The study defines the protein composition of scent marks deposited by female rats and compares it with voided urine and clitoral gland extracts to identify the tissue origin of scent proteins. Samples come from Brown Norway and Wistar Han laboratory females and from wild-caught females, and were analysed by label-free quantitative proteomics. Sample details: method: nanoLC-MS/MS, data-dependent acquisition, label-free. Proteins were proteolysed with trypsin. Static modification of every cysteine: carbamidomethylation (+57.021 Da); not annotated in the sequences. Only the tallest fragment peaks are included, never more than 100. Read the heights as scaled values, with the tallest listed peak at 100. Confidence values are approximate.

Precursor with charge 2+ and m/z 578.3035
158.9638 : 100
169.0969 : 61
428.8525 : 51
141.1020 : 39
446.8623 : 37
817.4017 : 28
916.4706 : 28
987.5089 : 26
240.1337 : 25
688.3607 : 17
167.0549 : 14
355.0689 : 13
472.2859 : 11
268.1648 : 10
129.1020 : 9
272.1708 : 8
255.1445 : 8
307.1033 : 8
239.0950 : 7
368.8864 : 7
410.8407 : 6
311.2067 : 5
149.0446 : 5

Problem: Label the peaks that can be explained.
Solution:
- a2, 141.1020
- b2, 169.0969
- b3, 240.1337
- y2-NH3, 255.1445
- int(PAV), 268.1648
- y2, 272.1708
- y4, 472.2859
- y6, 688.3607
- y7, 817.4017
- y8, 916.4706
- y9, 987.5089

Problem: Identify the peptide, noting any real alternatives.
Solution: APAVESELSPR (99%)

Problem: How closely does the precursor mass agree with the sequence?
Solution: That is an error of -0.6 ppm, since the calculated m/z is 578.3039.

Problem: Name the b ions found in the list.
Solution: b2 and b3.